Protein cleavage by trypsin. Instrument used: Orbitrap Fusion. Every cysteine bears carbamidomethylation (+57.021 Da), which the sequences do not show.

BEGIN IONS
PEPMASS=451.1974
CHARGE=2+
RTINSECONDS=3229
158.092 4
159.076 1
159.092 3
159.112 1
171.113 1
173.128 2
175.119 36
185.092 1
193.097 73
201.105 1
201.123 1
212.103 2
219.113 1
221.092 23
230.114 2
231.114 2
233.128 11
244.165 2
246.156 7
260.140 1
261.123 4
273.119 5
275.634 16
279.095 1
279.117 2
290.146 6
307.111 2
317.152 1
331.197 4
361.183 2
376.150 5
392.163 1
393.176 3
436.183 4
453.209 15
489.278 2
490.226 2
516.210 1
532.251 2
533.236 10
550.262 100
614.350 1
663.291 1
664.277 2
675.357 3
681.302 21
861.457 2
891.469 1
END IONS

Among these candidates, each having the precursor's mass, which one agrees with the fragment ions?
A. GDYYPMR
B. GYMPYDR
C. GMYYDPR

Answer B: GYMPYDR. Totals of matched b and y ions: 1 for A, 7 for B and 3 for C.

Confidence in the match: 0.99
Identified fragments:
y1-NH3+	158.09
y1+	175.12
a2+	193.10
b2+	221.09
int(PY-CO)	233.13
int(PY)	261.12
y2-NH3+	273.12
y4++	275.63
int(YD)	279.10
y2+	290.15
int(PYD)	376.15
int(YMP)	392.16
y3-NH3+	436.18
y3+	453.21
y4-H2O+	532.25
y4-NH3+	533.24
y4+	550.26
y5-H2O+	663.29
y5-NH3+	664.28
y5+	681.30
Probably co-isolated: GTQTVSVWKDAR, 3+, precursor 449.91. Ions: b2+ 159.08, y2+ 246.16, y3+ 361.18, y4+ 489.28, y5+ 675.36, y7+ 861.46